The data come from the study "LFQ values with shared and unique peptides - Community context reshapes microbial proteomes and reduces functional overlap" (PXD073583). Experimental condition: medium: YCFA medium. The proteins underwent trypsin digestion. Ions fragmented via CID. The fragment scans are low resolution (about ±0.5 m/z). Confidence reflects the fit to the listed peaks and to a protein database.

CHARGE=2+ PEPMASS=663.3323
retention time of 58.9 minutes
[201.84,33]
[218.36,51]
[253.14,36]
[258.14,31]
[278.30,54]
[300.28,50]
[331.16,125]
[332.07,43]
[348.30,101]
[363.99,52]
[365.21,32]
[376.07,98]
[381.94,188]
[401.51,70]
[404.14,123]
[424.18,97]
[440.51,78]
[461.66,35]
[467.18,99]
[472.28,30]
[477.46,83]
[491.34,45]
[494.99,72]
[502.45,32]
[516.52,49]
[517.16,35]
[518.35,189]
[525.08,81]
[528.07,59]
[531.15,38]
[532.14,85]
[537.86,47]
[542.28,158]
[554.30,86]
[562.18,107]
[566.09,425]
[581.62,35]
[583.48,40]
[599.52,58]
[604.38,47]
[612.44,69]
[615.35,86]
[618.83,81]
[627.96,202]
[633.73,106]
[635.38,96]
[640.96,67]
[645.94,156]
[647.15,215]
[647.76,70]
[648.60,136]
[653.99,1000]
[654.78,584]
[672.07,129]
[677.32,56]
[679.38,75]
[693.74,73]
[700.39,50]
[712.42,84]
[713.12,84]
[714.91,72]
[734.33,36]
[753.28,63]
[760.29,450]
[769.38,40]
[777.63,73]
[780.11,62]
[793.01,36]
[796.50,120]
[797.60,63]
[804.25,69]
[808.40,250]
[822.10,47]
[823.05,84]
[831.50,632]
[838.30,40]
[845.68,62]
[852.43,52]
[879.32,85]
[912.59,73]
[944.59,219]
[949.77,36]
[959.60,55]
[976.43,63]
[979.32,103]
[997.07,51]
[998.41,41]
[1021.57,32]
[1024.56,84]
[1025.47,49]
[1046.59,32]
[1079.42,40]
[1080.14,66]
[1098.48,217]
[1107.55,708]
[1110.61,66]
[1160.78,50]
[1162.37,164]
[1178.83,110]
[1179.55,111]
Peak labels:
m/z 404.14: y3
m/z 518.35: y4
m/z 647.15: y5
m/z 760.29: y6
m/z 831.50: y7
m/z 944.59: y8
m/z 1107.55: y9
m/z 554.30: y9 2+
m/z 627.96: y10 2+
m/z 381.94: b3
m/z 566.09: b5
m/z 679.38: b6
m/z 808.40: b7
m/z 1179.55: b10
m/z 363.99: b3-H2O
m/z 1162.37: b10-NH3
m/z 467.18: a4
m/z 653.99: precursor-H2O 2+
Match: AM[Oxidation]YLALENWAK
ID confidence: very high, 99%
Mods: oxidation on M2
Calculated mass: 1324.6486 Da
Mass error: +1.1 ppm
Explained intensity: 46%
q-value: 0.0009